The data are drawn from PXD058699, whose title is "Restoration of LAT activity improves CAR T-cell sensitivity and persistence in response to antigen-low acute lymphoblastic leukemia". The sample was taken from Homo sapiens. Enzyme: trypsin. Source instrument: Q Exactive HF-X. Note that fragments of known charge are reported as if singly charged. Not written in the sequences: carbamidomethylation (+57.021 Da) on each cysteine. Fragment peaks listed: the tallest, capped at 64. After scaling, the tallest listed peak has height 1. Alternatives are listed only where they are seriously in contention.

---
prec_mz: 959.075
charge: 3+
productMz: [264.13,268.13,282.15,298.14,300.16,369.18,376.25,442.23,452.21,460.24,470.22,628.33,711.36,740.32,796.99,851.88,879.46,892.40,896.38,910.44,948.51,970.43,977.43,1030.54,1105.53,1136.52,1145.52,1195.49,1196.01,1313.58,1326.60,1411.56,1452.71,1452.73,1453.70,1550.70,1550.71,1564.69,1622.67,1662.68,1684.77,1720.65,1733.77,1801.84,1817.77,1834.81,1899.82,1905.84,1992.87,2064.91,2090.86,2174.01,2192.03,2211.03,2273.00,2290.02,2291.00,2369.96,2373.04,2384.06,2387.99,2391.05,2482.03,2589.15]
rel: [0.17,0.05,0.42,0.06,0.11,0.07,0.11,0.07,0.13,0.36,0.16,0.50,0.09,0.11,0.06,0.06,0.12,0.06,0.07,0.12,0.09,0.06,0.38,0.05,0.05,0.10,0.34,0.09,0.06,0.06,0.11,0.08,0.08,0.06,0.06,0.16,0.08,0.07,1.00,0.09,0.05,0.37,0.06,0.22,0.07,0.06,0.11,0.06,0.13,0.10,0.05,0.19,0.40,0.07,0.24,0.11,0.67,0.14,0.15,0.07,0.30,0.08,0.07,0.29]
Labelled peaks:
y4: 460.24
y6: 628.33
y9: 977.43
y10: 1105.53
y14: 1550.70
y19: 2090.86
y22: 2387.99
y25+++: 896.38
y4-H2O: 442.23
y7-H3PO4: 711.36
y9-H3PO4: 879.46
y14-H3PO4: 1452.71
y16-H3PO4: 1733.77
y17-H3PO4: 1834.81
y18-H3PO4: 1905.84
y19-H3PO4: 1992.87
y22-H3PO4: 2290.02
y22-H2O: 2369.96
y22-H3PO4++: 1145.52
y23-H3PO4: 2391.05
y25-H3PO4: 2589.15
b3-H2O: 268.13
b4-H2O: 369.18
b5-H2O: 470.22
internal PTT-H2O: 282.15
internal PEA: 298.14
internal PTT: 300.16
Call: TSPTTPEASATNS[+79.9663]PCTSKPAT[+79.9663]PAPSEK (confidence 90%); or TSPTTPEASAT[+79.9663]NSPCTSKPAT[+79.9663]PAPSEK (confidence 5%)
Elemental formula: C112H185N31O51P2S
Calculated mass: 2874.2032 Da
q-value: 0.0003
Neutral mass: 2874.203 Da